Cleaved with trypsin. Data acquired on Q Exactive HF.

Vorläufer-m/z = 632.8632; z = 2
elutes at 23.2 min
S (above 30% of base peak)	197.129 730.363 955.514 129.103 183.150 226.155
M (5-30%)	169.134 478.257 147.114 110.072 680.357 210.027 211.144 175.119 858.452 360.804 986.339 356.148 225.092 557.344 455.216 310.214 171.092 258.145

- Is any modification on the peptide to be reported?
  Negative.

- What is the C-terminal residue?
  Lysine [K].

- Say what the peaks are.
  m/z 147.114: y1 +K
m/z 730.363: y6
m/z 858.452: y7 +K
m/z 955.514: y8 +P
m/z 478.257: y8^2+
m/z 197.129: b2 +VP
m/z 310.214: b3 +I
m/z 129.103: y1-H2O
m/z 258.145: y2-H2O
m/z 169.134: a2
m/z 183.150: int(PI-CO)
m/z 211.144: int(PI)
m/z 226.155: int(PK)
m/z 356.148: int(PEE)
m/z 455.216: int(PEEV)

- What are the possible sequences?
  1. VPIPKPEEVEK (99%)